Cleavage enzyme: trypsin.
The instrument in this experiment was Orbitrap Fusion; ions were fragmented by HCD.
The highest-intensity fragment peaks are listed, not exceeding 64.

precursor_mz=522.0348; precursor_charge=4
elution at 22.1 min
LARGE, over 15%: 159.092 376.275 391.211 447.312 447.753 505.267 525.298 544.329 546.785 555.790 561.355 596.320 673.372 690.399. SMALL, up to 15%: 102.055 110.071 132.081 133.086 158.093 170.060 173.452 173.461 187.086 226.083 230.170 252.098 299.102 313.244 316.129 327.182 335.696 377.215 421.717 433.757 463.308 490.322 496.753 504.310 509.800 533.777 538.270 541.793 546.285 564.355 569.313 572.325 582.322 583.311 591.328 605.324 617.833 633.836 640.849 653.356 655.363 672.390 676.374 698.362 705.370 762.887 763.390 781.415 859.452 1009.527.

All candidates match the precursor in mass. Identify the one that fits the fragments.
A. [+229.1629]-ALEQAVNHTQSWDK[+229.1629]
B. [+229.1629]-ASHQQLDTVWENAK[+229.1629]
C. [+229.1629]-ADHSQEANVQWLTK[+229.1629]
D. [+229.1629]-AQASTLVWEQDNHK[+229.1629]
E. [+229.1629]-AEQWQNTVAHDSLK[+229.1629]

The answer is B.

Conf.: 99%
Identified fragments: {"imm. E": 102.06, "imm. H": 110.07, "imm. W": 159.09, "whole tag": 230.17, "int. WE": 316.13, "b4^2": 327.18, "y1": 376.28, "b5^2": 391.21, "y2": 447.31, "b6^2": 447.75, "b7-17^2": 496.75, "b7^2": 505.27, "b3": 525.30, "y3-17": 544.33, "b8-18^2": 546.79, "b8^2": 555.79, "y3": 561.36, "y8^2": 596.32, "b9^2": 605.32, "b4": 653.36, "y4-18": 672.39, "y4-17": 673.37, "y4": 690.40, "b10^2": 698.36, "b11^2": 762.89, "b11^2+i": 763.39, "b5": 781.42, "y5-17": 859.45, "b7": 1009.53}